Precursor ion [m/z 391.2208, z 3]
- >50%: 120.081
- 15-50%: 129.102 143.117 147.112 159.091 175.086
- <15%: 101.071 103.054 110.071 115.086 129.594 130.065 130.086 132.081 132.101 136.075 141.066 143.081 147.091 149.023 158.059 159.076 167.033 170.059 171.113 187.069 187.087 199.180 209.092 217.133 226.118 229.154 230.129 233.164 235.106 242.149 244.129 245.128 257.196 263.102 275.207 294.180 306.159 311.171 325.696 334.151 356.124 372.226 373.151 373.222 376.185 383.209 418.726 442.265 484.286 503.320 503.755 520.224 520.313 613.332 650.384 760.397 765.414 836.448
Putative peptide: GLAAVFESHLK - 99%
Modifications: none | Molecular formula: C54H86N14O15 | Precursor error: +0.7 ppm | Intensity explained: 41% | Backbone bonds with an ion: 6 of 10 | Order not fixed by the main ion series: G1-L2, A4-V5, S8-L10
Peaks accounted for: immonium H (110.071); immonium F (120.081); y1-H2O (129.102); y1-NH3 (130.086); a2 (143.117); y1 (147.112); b2 (171.113); b3 (242.149); internal-VFE (376.185); y4 (484.286); y5 (613.332); y6 (760.397)
Another precursor seems to contribute: FWADFIDKK/3 at m/z 390.54, with y2 (275.207); y4 (503.320); y5 (650.384); y6 (765.414); y7 (836.448)

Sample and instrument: Species: Arabidopsis thaliana. Conditions of this sample: material: anthers; time: flower stage 12-15; genotype: wild type; extract: anti-FLAG immunoprecipitation. The proteins underwent trypsin digestion. Fragment spectra were generated by HCD and measured on LTQ.